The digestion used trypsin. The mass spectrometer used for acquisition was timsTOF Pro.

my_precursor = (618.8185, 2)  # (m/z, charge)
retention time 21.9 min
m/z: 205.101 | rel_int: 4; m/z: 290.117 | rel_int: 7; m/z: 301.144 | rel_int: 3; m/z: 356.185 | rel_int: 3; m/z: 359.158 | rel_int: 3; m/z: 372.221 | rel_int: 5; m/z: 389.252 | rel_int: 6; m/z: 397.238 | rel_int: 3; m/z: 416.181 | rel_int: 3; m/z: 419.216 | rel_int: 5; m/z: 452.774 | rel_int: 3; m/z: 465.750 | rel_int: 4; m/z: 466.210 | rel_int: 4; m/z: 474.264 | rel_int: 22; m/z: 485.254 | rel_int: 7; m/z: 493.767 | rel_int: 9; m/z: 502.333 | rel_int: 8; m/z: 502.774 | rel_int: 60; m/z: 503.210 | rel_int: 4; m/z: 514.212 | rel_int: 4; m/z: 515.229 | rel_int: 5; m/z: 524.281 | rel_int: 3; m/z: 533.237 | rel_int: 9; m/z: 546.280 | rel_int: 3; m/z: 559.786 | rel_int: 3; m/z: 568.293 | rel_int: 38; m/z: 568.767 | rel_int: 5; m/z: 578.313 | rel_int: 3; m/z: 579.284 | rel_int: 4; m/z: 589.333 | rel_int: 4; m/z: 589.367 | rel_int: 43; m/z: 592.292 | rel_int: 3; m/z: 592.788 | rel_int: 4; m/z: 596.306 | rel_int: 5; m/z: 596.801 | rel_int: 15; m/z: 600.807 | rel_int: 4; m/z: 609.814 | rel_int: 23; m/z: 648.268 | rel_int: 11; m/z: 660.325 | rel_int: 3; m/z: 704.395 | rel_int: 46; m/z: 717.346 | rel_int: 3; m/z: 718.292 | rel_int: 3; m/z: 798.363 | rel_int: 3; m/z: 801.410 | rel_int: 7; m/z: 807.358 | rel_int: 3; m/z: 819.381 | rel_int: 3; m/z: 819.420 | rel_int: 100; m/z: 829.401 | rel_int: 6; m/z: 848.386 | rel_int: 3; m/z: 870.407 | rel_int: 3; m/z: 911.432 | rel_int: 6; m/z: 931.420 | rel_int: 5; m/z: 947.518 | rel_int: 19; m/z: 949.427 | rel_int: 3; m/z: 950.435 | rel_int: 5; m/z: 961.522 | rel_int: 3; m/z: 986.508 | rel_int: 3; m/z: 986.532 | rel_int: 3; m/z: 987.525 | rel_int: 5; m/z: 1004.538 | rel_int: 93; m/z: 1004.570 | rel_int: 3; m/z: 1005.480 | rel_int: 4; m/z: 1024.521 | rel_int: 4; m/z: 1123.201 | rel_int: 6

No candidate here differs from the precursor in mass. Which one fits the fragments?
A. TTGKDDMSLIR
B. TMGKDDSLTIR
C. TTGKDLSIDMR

Candidate B. Compare the matched b and y ions: 2 for A, 15 for B and 1 for C.

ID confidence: 0.99
Fragment ions:
| m/z | ion |
|---|---|
| 205.101 | a2 |
| 290.117 | b3 |
| 359.158 | int KDD |
| 372.221 | y3-NH3 |
| 389.252 | y3 |
| 416.181 | b8-NH3++ |
| 465.750 | y8-NH3++ |
| 466.210 | b9-H2O++ |
| 474.264 | y8++ |
| 493.767 | y9-H2O++ |
| 502.333 | y4 |
| 502.774 | y9++ |
| 515.229 | b5-H2O |
| 533.237 | b5 |
| 559.786 | y10-NH3++ |
| 568.293 | y10++ |
| 589.367 | y5 |
| 609.814 | p-H2O++ |
| 648.268 | b6 |
| 704.395 | y6 |
| 801.410 | y7-H2O |
| 819.420 | y7 |
| 848.386 | b8 |
| 931.420 | b9-H2O |
| 947.518 | y8 |
| 949.427 | b9 |
| 986.532 | y9-H2O |
| 1004.538 | y9 |